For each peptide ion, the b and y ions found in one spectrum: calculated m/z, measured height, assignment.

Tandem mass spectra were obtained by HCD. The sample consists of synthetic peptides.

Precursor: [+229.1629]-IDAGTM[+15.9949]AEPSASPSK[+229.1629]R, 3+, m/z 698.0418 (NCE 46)
175.119/549[y1] 266.692/30[y2(2+)]
343.254/320[b1] 358.734/180[y4(2+)]
402.250/50[y5(2+)] 437.769/110[y6(2+)]
458.281/999[b2] 481.285/40[y7(2+)]
529.318/380[b3] 529.811/639[y8(2+)]
532.377/40[y2] 586.340/519[b4]
594.333/30[y9(2+)] 619.409/30[y3]
629.851/50[y10(2+)] 687.387/579[b5]
703.369/30[y11(2+)] 716.462/230[y4]
803.494/130[y5] 834.423/60[b6]
874.531/110[y6] 905.460/30[b7]
961.563/160[y7] 1058.616/569[y8]
1187.658/50[y9] 1258.695/40[y10]

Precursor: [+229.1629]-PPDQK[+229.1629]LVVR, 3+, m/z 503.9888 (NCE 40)
175.119/999[y1] 274.187/90[y2]
327.223/60[b1] 373.256/70[y3]
422.303/20[y5(2+)] 486.340/929[y4]
512.813/739[b5(2+)] 539.303/679[b3]
543.845/70[y7(2+)] 569.355/549[b6(2+)]
592.372/360[y8(2+)] 618.889/350[b7(2+)]
667.361/60[b4] 668.424/270[b8(2+)]
843.598/10[y5] 971.656/100[y6]
1024.619/10[b5] 1086.683/50[y7]
1183.736/420[y8]

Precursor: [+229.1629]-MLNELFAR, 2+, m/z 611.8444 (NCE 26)
175.119/999[y1] 506.309/999[y4]
717.380/999[b4] 830.464/999[b5]

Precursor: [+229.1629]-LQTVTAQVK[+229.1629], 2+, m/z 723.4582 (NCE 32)
343.254/979[b1] 376.276/999[y1]
471.313/759[b2] 475.344/549[y2]
572.361/659[b3] 603.403/460[y3]
671.429/679[b4] 674.440/509[y4]
772.477/519[b5] 775.488/969[y5]
843.514/380[b6] 874.556/400[y6]
971.572/569[b7] 975.604/490[y7]
1070.641/380[b8] 1103.662/589[y8]

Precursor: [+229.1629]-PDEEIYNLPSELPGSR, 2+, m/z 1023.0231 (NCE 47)
175.119/460[y1] 262.151/90[y2]
319.172/50[y3] 327.223/20[b1]
416.225/599[y4] 442.250/999[b2]
529.309/350[y5] 571.292/420[b3]
658.352/30[y6] 673.359/70[y12(2+)]
700.335/879[b4] 745.384/30[y7]
813.419/360[b5] 842.437/120[y8]
955.521/30[y9] 976.482/150[b6]
1069.564/20[y10] 1090.525/170[b7]
1203.609/20[b8] 1232.627/10[y11]
1603.796/10[y14]

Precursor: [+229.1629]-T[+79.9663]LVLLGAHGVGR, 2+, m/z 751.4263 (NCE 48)
175.119/999[y1] 232.140/360[y2]
388.230/819[y4] 411.184/350[b1]
524.268/60[b2] 525.289/380[y5]
546.338/110[y11(2+)] 596.326/180[y6]
623.337/140[b3] 653.348/559[y7]
736.421/100[b4] 766.432/420[y8]
879.516/340[y9] 906.526/30[b6]
978.584/190[y10] 1091.668/170[y11]

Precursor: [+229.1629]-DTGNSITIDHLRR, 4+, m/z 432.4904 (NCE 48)
175.119/999[y1] 222.656/30[y3(2+)]
291.185/969[y4(2+)] 331.220/40[y2]
345.197/759[b1] 348.699/90[y5(2+)]
405.241/60[y6(2+)] 444.304/50[y3]
446.245/450[b2] 455.764/100[y7(2+)]
503.266/470[b3] 617.309/270[b4]
696.390/20[y5] 704.341/70[b5]